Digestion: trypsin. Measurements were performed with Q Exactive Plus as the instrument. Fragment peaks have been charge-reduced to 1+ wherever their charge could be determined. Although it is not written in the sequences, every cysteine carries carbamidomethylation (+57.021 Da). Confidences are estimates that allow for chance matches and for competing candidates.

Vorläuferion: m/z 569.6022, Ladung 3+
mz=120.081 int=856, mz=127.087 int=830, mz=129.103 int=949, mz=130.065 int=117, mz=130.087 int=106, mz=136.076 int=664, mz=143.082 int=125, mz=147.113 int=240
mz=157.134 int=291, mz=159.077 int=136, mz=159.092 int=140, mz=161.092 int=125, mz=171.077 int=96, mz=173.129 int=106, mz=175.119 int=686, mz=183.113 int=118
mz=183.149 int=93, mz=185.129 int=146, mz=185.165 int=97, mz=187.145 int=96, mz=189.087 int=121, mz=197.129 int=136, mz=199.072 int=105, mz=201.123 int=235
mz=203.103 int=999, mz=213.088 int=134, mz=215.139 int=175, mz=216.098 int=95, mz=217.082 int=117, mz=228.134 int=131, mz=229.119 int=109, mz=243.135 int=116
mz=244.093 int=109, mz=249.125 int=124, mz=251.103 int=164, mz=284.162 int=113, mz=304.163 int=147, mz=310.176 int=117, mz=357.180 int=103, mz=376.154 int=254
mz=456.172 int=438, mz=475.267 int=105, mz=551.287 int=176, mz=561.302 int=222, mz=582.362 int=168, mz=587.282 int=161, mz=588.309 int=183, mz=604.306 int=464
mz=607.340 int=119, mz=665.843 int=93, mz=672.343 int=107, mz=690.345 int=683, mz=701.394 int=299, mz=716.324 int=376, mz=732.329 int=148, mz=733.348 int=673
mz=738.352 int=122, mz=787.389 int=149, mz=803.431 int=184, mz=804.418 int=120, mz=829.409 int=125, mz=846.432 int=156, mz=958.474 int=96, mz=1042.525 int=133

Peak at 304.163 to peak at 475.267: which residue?
Observed 171.104, residue mass 171.101, matched to lysine (K) with carbamylation.

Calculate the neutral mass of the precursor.
1705.785 Da. Working: subtract the proton mass 1.00728 from the m/z, then multiply by 3.

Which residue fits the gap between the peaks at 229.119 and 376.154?
That is a gap of 147.035, so it matches methionine (M) with oxidation (residue mass 147.035).

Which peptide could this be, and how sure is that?
LDM[+15.9949]LNEELEEK[+43.0058]ER 90%

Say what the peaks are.
175.119	y1
201.123	a2
229.119	b2
304.163	y2
357.180	LNE internal
376.154	b3
475.267	y3
587.282	y4-NH3
604.306	y4
716.324	y5-NH3
732.329	b6
733.348	y5
829.409	y6-NH3
846.432	y6

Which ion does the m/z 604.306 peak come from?
You are looking at y4 at m/z 604.306, which corresponds to the last 4 residues (EKER), charge 1+.